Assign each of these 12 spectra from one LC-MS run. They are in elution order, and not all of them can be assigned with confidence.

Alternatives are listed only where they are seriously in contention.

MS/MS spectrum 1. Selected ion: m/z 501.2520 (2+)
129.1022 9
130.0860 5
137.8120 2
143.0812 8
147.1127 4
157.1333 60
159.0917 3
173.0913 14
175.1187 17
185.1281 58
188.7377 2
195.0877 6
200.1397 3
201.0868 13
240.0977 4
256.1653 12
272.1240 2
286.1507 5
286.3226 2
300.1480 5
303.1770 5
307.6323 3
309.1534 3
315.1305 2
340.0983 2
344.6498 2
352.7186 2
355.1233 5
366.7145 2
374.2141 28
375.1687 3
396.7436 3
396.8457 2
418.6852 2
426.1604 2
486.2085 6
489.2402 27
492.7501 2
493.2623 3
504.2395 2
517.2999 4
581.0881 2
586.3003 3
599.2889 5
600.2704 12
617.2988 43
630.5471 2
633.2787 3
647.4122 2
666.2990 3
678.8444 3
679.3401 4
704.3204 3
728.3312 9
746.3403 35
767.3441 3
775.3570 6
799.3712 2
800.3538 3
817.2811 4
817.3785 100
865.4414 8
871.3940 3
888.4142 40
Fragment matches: y1 175.1187, y2 303.1770, y3 374.2141, y4 489.2402, y5 617.2988, y5 2+ 309.1534, y6 746.3403, y7 817.3785, y8 888.4142, b2 185.1281, b3 256.1653, y2-NH3 286.1507, y5-H2O 599.2889, y5-NH3 600.2704, y5-H2O 2+ 300.1480, y6-H2O 728.3312, y7-H2O 799.3712, y7-NH3 800.3538, y8-NH3 871.3940, a2 157.1333, internal AA 143.0812, internal AE-CO 173.0913, internal AE 201.0868, internal AAE 272.1240, internal QDA 315.1305
First choice: LAAEQDAQR
ID confidence: 99%
Competing matches: n/a
Chemical formula: C40H68N14O16 | Matched intensity: 80% | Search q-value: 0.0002 | Observed mass: 1000.489 Da | Cleavage: one end was not made by the enzyme

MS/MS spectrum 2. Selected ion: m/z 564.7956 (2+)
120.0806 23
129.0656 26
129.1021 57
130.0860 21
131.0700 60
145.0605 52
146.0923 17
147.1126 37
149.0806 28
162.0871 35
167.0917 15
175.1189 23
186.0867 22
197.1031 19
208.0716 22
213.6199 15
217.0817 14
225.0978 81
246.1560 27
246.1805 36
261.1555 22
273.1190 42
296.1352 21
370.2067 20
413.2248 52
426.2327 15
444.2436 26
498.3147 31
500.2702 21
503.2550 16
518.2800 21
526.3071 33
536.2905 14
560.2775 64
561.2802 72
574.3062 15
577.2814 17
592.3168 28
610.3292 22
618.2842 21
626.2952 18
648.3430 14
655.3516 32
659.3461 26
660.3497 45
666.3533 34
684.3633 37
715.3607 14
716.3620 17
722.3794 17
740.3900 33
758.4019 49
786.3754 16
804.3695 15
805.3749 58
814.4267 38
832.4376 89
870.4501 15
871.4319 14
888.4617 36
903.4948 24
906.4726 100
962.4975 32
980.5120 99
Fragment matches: y1 147.1126, y2 261.1555, b2 225.0978, b3 296.1352, y1-H2O 129.1021, y1-NH3 130.0860, y7-NH3 814.4267, a2 197.1031
First choice: SHASEILQNK via the M+2 peak
ID confidence: 20%
Competing matches: SHASEILQ(+0.98)NK via the M+1 peak (15%); SHASEILQN(+0.98)K via the M+1 peak (5%)
The extra dalton could be deamidation or an isotope peak.
Observed mass: 1127.577 Da (M+2 peak)

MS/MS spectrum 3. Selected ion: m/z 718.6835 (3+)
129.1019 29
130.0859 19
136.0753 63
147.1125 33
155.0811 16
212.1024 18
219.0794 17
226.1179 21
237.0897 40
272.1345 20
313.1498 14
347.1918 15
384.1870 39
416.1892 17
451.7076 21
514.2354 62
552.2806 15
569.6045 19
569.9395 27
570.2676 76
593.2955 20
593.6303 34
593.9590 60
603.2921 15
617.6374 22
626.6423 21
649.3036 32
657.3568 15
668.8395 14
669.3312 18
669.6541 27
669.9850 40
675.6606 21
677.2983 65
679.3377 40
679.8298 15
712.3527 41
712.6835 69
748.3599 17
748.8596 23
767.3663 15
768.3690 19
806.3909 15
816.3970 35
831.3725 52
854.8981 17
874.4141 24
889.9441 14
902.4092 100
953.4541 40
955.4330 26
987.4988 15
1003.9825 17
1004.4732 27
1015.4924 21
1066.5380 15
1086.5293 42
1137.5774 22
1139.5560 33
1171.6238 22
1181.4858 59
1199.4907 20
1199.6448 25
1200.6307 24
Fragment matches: none
First choice: no confident match
Observed mass: 2153.029 Da

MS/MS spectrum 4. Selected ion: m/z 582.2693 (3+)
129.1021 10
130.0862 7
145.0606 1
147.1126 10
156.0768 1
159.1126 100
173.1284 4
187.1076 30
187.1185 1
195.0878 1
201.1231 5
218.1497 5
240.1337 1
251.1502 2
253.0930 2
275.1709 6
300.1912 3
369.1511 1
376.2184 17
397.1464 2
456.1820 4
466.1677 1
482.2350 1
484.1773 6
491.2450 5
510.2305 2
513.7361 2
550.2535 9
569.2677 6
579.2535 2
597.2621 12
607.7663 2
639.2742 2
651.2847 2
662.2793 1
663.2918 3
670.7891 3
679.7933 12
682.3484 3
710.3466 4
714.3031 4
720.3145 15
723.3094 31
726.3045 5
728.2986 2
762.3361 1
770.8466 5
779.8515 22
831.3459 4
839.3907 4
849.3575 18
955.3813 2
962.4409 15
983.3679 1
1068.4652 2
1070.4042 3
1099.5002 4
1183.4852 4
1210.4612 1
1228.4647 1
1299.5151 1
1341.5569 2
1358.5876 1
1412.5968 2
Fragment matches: y1 147.1126, y2 218.1497, y3 275.1709, y4 376.2184, y5 491.2450, y7 663.2918, y8 720.3145, y9 849.3575, y10 962.4409, y11 1099.5002, y11 2+ 550.2535, y12 2+ 607.7663, y13 2+ 651.2847, y14 1358.5876, y14 2+ 679.7933, y15 2+ 723.3094, y16 2+ 779.8515, b2 187.1076, b3 300.1912, y1-H2O 129.1021, y1-NH3 130.0862, y2-NH3 201.1231, y9-H2O 831.3459, y14-NH3 1341.5569, y14-H2O 2+ 670.7891, y15-H2O 2+ 714.3031, y16-H2O 2+ 770.8466, a2 159.1126, internal SG 145.0606, internal HL 251.1502, internal DH 253.0930, internal GSDH 397.1464
First choice: SVLSGSDHLEGGDDTGAK
ID confidence: 99%
Competing matches: n/a
Chemical formula: C70H113N21O31 | Matched intensity: 81% | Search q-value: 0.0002 | Observed mass: 1743.786 Da | Cleavage: one end was not made by the enzyme

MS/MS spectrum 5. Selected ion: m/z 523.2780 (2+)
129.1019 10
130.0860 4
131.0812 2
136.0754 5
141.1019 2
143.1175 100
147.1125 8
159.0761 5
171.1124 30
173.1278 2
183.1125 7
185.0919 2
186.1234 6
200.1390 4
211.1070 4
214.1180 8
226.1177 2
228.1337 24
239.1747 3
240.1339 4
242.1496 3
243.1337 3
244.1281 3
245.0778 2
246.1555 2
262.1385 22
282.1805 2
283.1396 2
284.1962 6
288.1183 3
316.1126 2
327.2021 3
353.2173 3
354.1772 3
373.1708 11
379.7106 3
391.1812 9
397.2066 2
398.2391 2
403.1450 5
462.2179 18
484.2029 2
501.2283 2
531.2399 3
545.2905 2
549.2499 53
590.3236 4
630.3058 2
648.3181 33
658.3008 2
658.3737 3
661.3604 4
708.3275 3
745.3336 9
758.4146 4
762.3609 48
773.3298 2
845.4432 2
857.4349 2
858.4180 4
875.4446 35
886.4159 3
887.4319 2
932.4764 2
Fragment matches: y1 147.1125, y2 262.1385, y3 391.1812, y4 462.2179, y5 549.2499, y6 648.3181, y7 762.3609, y8 875.4446, b2 171.1124, b3 284.1962, b4 398.2391, y1-H2O 129.1019, y1-NH3 130.0860, y2-H2O 244.1281, y3-H2O 373.1708, y5-H2O 531.2399, y6-H2O 630.3058, y7-NH3 745.3336, y8-H2O 857.4349, y8-NH3 858.4180, a2 143.1175, internal SA-CO 131.0812, internal SA 159.0761, internal NV-CO 186.1234, internal LN-CO 200.1390, internal NV 214.1180, internal LN 228.1337, internal ED 245.0778, internal SAE 288.1183, internal AED 316.1126, internal LNV 327.2021, internal SAED 403.1450
First choice: GILNVSAEDK
ID confidence: 99%
Competing matches: n/a
Chemical formula: C44H76N12O17 | Matched intensity: 84% | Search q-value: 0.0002 | Observed mass: 1044.541 Da | Cleavage: one end was not made by the enzyme

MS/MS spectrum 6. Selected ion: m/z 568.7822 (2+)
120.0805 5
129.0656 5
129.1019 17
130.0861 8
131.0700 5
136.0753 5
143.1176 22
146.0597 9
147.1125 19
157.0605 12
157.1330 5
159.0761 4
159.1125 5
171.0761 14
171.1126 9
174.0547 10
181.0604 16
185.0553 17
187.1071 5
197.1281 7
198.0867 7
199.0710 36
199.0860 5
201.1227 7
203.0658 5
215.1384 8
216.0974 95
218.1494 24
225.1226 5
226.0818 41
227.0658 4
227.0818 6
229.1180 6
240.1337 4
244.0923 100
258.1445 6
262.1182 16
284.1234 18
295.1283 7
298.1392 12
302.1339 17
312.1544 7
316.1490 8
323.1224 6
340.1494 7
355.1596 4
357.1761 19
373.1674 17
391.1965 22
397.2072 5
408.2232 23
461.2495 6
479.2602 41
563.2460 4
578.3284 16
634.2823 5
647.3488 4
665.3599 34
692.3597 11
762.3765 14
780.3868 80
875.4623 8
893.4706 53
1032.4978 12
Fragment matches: y1 147.1125, y2 218.1494, y3 408.2232, y4 479.2602, y5 578.3284, y6 665.3599, y7 780.3868, y8 893.4706, b2 244.0923, b3 357.1761, y1-H2O 129.1019, y1-NH3 130.0861, y2-NH3 201.1227, y3-NH3 391.1965, y4-H2O 461.2495, y6-H2O 647.3488, y7-H2O 762.3765, y8-H2O 875.4623, b2-H2O 226.0818, b2-NH3 227.0658, b3-NH3 340.1494, a2 216.0974, internal VA-CO 143.1176, internal SV-CO 159.1125, internal VA 171.1126, internal DS-H2O 185.0553, internal SV 187.1071, internal DS 203.0658, internal ID 229.1180, internal SVA-H2O 240.1337, internal SVA 258.1445, internal AW(+3.99) 262.1182, internal DSV-H2O 284.1234, internal IDS-H2O 298.1392, internal DSV 302.1339, internal IDS 316.1490
First choice: NEIDSVAW(+3.99)AK
ID confidence: 90%
Competing matches: n/a
Chemical formula: C49H77N13O18 | Matched intensity: 77% | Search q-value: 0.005 | Observed mass: 1135.550 Da

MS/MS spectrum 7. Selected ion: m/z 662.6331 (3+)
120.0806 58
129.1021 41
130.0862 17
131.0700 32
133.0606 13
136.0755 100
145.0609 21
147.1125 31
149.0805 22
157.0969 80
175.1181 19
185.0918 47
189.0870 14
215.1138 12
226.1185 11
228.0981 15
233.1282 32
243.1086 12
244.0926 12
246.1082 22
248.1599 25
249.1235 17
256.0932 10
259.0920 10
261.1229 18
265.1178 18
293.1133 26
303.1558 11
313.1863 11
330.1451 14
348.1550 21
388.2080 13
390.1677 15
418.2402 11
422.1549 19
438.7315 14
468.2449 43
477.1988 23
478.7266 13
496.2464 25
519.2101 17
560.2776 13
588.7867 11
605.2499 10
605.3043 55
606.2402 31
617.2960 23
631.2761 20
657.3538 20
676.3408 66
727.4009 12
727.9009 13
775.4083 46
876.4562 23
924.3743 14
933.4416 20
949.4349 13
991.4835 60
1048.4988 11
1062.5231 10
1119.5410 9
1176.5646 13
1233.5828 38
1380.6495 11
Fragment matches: y1 147.1125, y2 248.1599, y4 468.2449, y5 605.3043, y5 2+ 303.1558, y6 676.3408, y7 775.4083, y7 2+ 388.2080, y8 876.4562, y8 2+ 438.7315, y9 991.4835, y9 2+ 496.2464, y10 1062.5231, y11 1119.5410, y11 2+ 560.2776, y12 1176.5646, y12 2+ 588.7867, y13 1233.5828, y13 2+ 617.2960, y14 1380.6495, b2 185.0918, b3 348.1550, b4 477.1988, b5 606.2402, b9 924.3743, y1-H2O 129.1021, y1-NH3 130.0862, b3-H2O 330.1451, a2 157.0969, internal PY-CO 233.1282, internal GGGA 243.1086, internal GAN(+0.98) 244.0926, internal EE 259.0920, internal PY 261.1229, internal YT 265.1178, internal YE 293.1133, internal PYE 390.1677, internal YEE 422.1549, internal PYEE 519.2101, imm. F 120.0806, imm. Y 136.0755
First choice: SPYEEFGGGAN(+0.98)TVAHGYTK
ID confidence: 99%
Competing matches: n/a
Chemical formula: C88H124N22O31 | Matched intensity: 76% | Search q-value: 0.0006 | Observed mass: 1984.877 Da

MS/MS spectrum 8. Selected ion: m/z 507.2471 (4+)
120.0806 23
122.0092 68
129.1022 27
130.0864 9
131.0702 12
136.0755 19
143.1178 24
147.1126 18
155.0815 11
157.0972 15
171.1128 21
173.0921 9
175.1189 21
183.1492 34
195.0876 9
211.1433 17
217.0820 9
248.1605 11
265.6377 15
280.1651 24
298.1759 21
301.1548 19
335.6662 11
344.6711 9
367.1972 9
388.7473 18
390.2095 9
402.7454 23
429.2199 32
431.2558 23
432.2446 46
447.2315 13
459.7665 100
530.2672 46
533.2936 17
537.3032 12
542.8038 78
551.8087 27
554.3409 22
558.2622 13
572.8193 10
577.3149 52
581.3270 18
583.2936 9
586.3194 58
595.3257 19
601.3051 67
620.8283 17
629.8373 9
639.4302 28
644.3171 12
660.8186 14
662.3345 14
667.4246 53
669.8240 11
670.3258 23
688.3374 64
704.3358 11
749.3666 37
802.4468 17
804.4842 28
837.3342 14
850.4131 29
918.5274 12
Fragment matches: none
First choice: unknown
Observed mass: 2024.959 Da

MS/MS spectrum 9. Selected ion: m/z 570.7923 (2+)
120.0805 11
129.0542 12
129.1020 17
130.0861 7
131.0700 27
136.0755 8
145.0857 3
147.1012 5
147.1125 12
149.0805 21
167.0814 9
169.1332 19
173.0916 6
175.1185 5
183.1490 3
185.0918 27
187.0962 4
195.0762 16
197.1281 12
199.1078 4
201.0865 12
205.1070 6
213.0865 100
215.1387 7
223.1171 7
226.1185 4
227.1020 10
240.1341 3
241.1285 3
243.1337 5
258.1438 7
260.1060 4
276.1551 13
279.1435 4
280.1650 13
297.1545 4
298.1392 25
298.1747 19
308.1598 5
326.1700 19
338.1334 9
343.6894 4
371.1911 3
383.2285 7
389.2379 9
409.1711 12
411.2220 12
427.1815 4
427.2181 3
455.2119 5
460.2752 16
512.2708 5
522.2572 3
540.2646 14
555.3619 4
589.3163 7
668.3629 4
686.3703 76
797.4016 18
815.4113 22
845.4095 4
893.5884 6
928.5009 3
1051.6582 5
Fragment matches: y1 147.1125, y2 276.1551, y3 389.2379, y4 460.2752, y5 589.3163, y6 686.3703, y6 2+ 343.6894, y7 815.4113, y8 928.5009, b2 213.0865, b3 326.1700, b4 455.2119, y1-H2O 129.1020, y1-NH3 130.0861, y2-H2O 258.1438, y6-H2O 668.3629, y7-H2O 797.4016, b2-H2O 195.0762, b3-H2O 308.1598, a2 185.0918, a3 298.1747, a4 427.2181, internal EA-CO 173.0916, internal EP-CO 199.1078, internal EA 201.0865, internal LE-CO 215.1387, internal EP 227.1020, internal LE 243.1337, internal PEA 298.1392, internal PEAL 411.2220, internal EPEA 427.1815, internal PEALE 540.2646
First choice: (+26.02)-EGLEPEALEK
ID confidence: 85%
Competing matches: n/a
Matched intensity: 67% | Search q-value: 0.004 | Observed mass: 1139.570 Da

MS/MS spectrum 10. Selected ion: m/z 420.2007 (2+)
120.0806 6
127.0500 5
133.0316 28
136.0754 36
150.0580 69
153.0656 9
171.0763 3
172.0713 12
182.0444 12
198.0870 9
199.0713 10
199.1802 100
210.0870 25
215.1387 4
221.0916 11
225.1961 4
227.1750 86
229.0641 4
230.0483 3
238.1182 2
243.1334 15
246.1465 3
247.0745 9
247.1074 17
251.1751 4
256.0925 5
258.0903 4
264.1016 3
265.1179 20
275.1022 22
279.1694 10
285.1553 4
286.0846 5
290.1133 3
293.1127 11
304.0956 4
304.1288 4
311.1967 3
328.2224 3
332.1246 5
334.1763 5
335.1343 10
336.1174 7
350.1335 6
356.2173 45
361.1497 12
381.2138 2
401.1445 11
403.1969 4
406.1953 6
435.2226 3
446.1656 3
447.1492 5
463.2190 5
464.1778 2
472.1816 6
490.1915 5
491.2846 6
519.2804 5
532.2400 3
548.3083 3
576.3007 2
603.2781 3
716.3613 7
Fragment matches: y1 150.0580, y2 264.1016, b2 227.1750, b3 356.2173, b4 519.2804, b5 576.3007, y2-NH3 247.0745, y3-NH3 304.0956, a2 199.1802, a3 328.2224, a4 491.2846, a5 548.3083, internal GN 172.0713, internal LE-CO 215.1387, internal YG 221.0916, internal LE 243.1334, internal EY-CO 265.1179, internal EY-H2O 275.1022, internal EY 293.1127, internal EYG-H2O 332.1246, internal YGN 335.1343, internal EYG 350.1335, internal LEY 406.1953, internal LEYG 463.2190, internal EYGN 464.1778, imm. Y 136.0754
First choice: LLEYGNM
ID confidence: 95%
Competing matches: n/a
Chemical formula: C37H58N8O12S | Matched intensity: 66% | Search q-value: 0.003 | Observed mass: 838.387 Da | Cleavage: one end was not made by the enzyme

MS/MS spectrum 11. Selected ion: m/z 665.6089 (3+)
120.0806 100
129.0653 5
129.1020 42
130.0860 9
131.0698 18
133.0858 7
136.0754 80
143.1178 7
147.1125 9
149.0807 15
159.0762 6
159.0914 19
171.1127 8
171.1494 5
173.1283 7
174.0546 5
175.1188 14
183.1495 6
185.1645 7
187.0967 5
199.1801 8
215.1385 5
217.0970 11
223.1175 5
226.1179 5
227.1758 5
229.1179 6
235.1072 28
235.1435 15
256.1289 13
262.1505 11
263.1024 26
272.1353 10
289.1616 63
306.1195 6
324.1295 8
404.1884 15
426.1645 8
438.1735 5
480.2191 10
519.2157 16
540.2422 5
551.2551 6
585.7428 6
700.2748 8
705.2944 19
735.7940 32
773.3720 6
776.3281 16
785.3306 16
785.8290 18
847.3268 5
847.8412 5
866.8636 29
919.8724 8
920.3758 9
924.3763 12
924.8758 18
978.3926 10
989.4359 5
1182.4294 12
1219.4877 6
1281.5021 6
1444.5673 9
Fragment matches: y1 175.1188, y2 289.1616, y3 404.1884, y4 519.2157, y5 705.2944, y6 776.3281, y8 978.3926, y12 2+ 700.2748, y13 2+ 735.7940, y14 2+ 785.3306, y15 2+ 866.8636, y16 2+ 924.3763, b2 263.1024, b3 426.1645, b7 847.3268, b11 1219.4877, y2-NH3 272.1353, a2 235.1072, internal VA-CO 143.1178, internal VA 171.1127, imm. F 120.0806, imm. Y 136.0754, imm. W 159.0914, y14 2+ iso1 785.8290, y16 2+ iso1 924.8758
First choice: FDYVANDAVSDAWDDNR, carrying a sodium ion in place of a proton (+21.982 Da) at an undetermined site
ID confidence: 90%
Competing matches: n/a
Observed mass: 1993.805 Da

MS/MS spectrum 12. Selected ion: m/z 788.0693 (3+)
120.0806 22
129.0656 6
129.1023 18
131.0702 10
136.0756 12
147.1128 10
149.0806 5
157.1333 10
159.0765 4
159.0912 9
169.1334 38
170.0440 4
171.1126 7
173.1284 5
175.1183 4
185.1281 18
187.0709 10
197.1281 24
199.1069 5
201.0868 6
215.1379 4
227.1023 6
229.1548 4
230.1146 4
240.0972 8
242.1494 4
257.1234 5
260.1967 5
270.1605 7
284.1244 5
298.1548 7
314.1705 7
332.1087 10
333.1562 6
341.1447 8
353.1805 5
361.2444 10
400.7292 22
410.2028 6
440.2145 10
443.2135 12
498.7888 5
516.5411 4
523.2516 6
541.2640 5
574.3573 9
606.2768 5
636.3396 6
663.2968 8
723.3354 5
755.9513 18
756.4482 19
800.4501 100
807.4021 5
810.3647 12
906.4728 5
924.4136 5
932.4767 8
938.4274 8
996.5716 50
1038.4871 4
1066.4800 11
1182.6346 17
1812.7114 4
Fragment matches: y1 147.1128, y2 260.1967, y3 361.2444, y5 574.3573, y7 800.4501, y7 2+ 400.7292, y9 996.5716, y9 2+ 498.7888, y11 1182.6346, b2 185.1281, b3 314.1705, b4 443.2135, b5 606.2768, b6 663.2968, b7 810.3647, b8 938.4274, b9 1066.4800, y1-H2O 129.1023, a2 157.1333, a9 1038.4871, internal GE-CO 159.0765, internal PV-CO 169.1334, internal IG 171.1126, internal GE 187.0709, internal PV 197.1281, internal EP-CO 199.1069, internal AE 201.0868, internal TL 215.1379, internal EP 227.1023, internal QI 242.1494, internal QQ 257.1234, internal GEP 284.1244, internal GFQ 333.1562, internal PEN 341.1447, internal VPEN 440.2145, internal PENVT 541.2640, imm. F 120.0806, imm. Y 136.0756
First choice: LAEEYGFQQIGEPVPENVTLK via the M+1 peak
ID confidence: 99%
Competing matches: n/a
Chemical formula: C107H165N25O35 | Matched intensity: 74% | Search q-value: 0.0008 | Observed mass: 2361.186 Da (M+1 peak)

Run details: Sample organism: Marchantia polymorpha. Protease for the digest: trypsin. MS instrument: Orbitrap Exploris 480 | fragmentation: HCD.